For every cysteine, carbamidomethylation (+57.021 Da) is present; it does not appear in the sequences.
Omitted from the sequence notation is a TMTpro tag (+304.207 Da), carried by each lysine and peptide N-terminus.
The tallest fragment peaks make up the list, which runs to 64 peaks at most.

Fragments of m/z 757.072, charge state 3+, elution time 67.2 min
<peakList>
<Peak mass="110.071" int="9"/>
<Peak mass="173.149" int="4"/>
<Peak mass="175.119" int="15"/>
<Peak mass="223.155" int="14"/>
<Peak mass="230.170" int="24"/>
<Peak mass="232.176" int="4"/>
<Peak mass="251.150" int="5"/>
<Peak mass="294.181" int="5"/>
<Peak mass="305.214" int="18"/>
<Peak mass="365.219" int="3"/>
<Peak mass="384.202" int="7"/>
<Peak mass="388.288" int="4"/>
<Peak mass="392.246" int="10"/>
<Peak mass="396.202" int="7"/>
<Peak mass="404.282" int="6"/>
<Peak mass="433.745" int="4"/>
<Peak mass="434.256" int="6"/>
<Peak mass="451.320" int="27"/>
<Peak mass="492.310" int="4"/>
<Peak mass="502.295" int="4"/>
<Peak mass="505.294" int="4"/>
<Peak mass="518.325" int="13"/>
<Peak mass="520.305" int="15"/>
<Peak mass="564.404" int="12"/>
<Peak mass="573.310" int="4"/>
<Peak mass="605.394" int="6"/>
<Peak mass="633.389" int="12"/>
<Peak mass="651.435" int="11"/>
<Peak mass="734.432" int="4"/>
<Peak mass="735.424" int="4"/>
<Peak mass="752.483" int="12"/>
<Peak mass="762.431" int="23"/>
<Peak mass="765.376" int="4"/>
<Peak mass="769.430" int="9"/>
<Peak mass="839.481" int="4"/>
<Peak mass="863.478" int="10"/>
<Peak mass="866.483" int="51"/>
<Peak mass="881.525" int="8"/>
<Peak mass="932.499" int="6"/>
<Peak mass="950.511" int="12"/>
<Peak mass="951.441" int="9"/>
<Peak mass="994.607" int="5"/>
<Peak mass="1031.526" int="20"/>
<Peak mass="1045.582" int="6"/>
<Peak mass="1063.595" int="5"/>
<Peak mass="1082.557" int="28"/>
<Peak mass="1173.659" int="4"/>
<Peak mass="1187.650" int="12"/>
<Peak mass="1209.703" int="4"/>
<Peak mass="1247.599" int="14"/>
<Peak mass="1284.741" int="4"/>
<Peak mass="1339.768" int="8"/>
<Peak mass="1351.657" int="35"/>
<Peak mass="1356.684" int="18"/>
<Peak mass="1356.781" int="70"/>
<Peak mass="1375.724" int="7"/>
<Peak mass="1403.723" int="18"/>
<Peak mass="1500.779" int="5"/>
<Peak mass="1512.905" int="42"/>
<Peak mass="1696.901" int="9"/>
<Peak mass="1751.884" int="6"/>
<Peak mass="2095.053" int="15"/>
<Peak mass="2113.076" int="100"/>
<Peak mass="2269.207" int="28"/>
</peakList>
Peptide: VNPFRPGDSEPPVAAGAQR (fairly high, 90%)
Mods: only the fixed ones | Chemical formula: C93[13C]7H158N28[15N]2O30 | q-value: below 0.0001 | From protein: Zyxin (Zyx, Q62523) | Order not fixed by the main ion series: P3-R5, P6-D8, S9-E10, P12-V13, A14-Q18
Peak annotations: [(866.483, "y9"), (1351.657, "y14"), (1082.557, "y11"), (2269.207, "precursor"), (305.214, "intact tag"), (1403.723, "b10"), (175.119, "y1"), (518.325, "b2"), (1187.650, "b8"), (1696.901, "b13"), (769.430, "y8"), (1375.724, "a10"), (404.282, "b1"), (1751.884, "y17"), (1500.779, "b11"), (294.181, "internal PPV"), (433.745, "y9 2+"), (573.310, "y6"), (365.219, "internal PPVA")]

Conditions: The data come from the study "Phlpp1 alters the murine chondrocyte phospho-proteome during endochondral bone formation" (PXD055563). The sample derives from Mus musculus. Experimental condition: material: chondrocytes; extract: total protein (unenriched); fraction: 06. Proteins were proteolysed with trypsin. MS/MS acquired on Orbitrap Fusion Lumos.